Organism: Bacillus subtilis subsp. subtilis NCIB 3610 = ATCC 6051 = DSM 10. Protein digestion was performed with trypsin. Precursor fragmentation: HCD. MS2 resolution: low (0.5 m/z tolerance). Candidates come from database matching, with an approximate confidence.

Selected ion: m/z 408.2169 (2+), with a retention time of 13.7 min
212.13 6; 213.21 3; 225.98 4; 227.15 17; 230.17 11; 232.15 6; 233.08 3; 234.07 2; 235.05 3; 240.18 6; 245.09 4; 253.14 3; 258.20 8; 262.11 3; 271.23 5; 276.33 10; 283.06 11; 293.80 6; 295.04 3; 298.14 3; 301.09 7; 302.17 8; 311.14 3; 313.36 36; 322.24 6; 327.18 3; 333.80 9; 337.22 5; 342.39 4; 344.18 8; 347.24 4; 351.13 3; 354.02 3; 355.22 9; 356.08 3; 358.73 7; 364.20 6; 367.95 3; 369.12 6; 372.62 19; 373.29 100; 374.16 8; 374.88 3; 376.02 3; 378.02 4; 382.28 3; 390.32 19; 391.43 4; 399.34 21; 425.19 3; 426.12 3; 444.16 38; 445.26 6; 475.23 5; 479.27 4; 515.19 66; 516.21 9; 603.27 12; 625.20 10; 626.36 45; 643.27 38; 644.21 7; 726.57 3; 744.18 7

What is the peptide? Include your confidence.
1) ATQAAPEK	0.99

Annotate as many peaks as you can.
y3: 373.29
y5: 515.19
y4: 444.16
y6: 643.27
p-H2O^2: 399.34
y7^2: 372.62
b3-H2O: 283.06
y2: 276.33
y6-H2O: 625.20
y5+i: 516.21
y3-H2O or b4-NH3: 355.22
a4: 344.18
y3+i: 374.16
y6+i: 644.21
b3: 301.09
y4+i: 445.26
b5-H2O: 425.19
b4-H2O: 354.02

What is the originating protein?
General stress protein 13 (yugI, P80870), residues 78 to 85.

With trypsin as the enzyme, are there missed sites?
The peptide contains none.